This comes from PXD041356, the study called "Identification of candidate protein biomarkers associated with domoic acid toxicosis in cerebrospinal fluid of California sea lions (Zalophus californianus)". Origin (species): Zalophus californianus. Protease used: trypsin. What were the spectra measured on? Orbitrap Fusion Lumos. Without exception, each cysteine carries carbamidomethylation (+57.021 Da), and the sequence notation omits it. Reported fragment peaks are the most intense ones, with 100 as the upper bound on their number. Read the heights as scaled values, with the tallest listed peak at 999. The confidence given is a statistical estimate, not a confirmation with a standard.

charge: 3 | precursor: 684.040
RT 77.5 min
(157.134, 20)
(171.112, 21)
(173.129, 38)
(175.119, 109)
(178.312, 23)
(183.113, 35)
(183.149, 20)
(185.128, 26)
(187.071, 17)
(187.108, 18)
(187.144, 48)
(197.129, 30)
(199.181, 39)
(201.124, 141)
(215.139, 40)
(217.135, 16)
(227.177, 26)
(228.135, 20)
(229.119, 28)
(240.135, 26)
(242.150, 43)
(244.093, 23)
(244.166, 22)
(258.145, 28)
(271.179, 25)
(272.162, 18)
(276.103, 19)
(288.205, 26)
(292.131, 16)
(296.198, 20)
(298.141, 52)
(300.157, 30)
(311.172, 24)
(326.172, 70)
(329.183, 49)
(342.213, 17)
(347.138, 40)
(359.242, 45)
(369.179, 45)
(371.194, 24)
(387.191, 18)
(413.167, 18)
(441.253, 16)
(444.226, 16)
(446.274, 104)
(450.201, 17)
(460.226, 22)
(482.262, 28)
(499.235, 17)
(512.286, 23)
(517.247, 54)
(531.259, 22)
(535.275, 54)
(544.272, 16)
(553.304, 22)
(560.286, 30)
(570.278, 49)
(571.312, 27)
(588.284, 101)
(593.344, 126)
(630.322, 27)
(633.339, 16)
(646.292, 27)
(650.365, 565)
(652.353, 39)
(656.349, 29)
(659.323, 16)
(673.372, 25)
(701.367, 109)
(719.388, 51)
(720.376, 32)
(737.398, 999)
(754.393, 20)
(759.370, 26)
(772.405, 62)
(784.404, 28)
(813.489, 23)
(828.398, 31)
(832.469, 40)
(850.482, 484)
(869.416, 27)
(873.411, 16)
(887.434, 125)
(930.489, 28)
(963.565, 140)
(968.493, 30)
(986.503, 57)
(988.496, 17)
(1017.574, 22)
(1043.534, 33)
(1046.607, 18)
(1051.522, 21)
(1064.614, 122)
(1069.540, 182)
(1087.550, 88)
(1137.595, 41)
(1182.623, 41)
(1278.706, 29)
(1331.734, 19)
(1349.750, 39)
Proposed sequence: AGLSGMAIADVTLLSGFSALR 0.99
Elemental formula: C90H152N24O28S | Matched intensity: 82% | Species: Zalophus californianus | Observed mass: 2049.098 Da
Ion assignments:
m/z 157.134: int AI-CO
m/z 171.112: int GL
m/z 173.129: int LS-CO
m/z 175.119: y1
m/z 183.113: int LS-H2O
m/z 185.128: int AI
m/z 187.071: int AD
m/z 187.144: int TL-CO
m/z 197.129: int TL-H2O
m/z 199.181: int LL-CO
m/z 201.124: int LS
m/z 215.139: int TL
m/z 227.177: int LL
m/z 240.135: int GLS-H2O
m/z 242.150: b3
m/z 258.145: int GLS
m/z 271.179: y2-NH3
m/z 272.162: int SAL
m/z 276.103: int SGM
m/z 288.205: y2
m/z 292.131: int SGF
m/z 300.157: int IAD
m/z 311.172: b4-H2O
m/z 329.183: b4
m/z 342.213: y3-NH3
m/z 347.138: int SGMA
m/z 359.242: y3
m/z 371.194: int AIAD
m/z 387.191: int ADVT
m/z 446.274: y4
m/z 499.235: b6-H2O
m/z 517.247: b6
m/z 560.286: a7
m/z 570.278: b7-H2O
m/z 588.284: b7
m/z 593.344: y5
m/z 633.339: y6-NH3
m/z 650.365: y6
m/z 673.372: a8
m/z 701.367: b8
m/z 719.388: y7-H2O
m/z 720.376: y7-NH3
m/z 737.398: y7
m/z 754.393: b9-H2O
m/z 772.405: b9
m/z 832.469: y8-H2O
m/z 850.482: y8
m/z 869.416: b10-H2O
m/z 887.434: b10
m/z 963.565: y9
m/z 968.493: b11-H2O
m/z 986.503: b11
m/z 1046.607: y10-H2O
m/z 1064.614: y10
m/z 1069.540: b12-H2O
m/z 1087.550: b12
m/z 1182.623: b13-H2O
m/z 1278.706: y12
m/z 1331.734: y13-H2O
m/z 1349.750: y13